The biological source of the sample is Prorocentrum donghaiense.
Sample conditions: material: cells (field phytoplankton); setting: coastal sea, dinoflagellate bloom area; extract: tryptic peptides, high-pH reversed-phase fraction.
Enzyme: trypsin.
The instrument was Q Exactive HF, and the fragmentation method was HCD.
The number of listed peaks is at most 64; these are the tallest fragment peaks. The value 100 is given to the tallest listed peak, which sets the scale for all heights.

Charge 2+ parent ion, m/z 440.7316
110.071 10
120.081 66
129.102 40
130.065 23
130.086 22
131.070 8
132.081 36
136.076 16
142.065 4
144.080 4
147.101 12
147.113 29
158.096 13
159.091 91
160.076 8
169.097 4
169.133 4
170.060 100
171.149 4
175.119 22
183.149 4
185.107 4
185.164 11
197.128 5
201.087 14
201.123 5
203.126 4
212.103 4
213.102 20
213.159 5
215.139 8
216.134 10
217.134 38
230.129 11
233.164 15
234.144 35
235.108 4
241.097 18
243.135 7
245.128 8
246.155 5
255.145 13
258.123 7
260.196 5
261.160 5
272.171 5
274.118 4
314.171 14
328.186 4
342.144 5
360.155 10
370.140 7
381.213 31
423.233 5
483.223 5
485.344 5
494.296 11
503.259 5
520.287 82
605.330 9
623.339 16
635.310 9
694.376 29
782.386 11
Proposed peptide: WAELFSK (confidence 99%)
PTMs: none
Molecular formula: C43H61N9O11
Theoretical neutral mass: 879.4491 Da
Share of listed intensity explained: 40%
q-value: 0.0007
Precursor neutral mass: 879.449 Da
Order taken from the database: none
Marked peaks: immonium W 159.09, immonium F 120.08, y1-H2O 129.10, y2 234.14, y3 381.21, y1 147.11, y6 694.38, y1-NH3 130.09, y5 623.34, internal AEL 314.17, y4 494.30, a2 230.13, y2-H2O 216.13, y5-H2O 605.33, b2 258.12